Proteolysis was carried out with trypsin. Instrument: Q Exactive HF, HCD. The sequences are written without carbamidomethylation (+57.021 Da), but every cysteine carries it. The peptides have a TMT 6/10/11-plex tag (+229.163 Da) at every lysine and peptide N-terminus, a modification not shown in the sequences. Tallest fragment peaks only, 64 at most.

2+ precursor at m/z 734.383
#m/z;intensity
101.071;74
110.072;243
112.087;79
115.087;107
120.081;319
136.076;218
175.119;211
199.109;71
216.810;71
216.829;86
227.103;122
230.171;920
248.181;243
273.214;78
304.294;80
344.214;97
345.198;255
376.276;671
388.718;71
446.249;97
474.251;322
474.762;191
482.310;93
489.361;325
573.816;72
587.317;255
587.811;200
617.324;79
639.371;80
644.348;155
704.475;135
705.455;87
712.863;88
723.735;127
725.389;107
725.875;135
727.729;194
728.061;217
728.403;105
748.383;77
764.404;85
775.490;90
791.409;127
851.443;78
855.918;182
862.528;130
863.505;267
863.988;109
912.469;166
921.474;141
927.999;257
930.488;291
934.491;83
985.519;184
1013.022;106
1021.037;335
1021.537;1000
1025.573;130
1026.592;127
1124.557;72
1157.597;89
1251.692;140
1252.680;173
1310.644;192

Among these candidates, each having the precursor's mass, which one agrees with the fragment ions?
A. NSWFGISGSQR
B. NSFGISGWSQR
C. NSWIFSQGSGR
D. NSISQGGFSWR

Answer: A

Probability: 99%
Assigned peaks: 101.071 imm. Q, 112.087 imm. R-NH3, 120.081 imm. F, 175.119 y(1), 230.171 cleaved tag, 344.214 b(1), 617.324 b(3), 725.389 precursor-H2O(2+), 725.875 precursor-NH3(2+), 764.404 b(4), 851.443 y(8), 934.491 b(6), 1021.537 b(7), 1124.557 y(10)
Probably mixed in: DELGFRPEYSASQLK [z=3] - 376.276 y(1), 489.361 y(2), 644.348 b(4), 775.490 y(5), 862.528 y(6), 1251.692 y(9)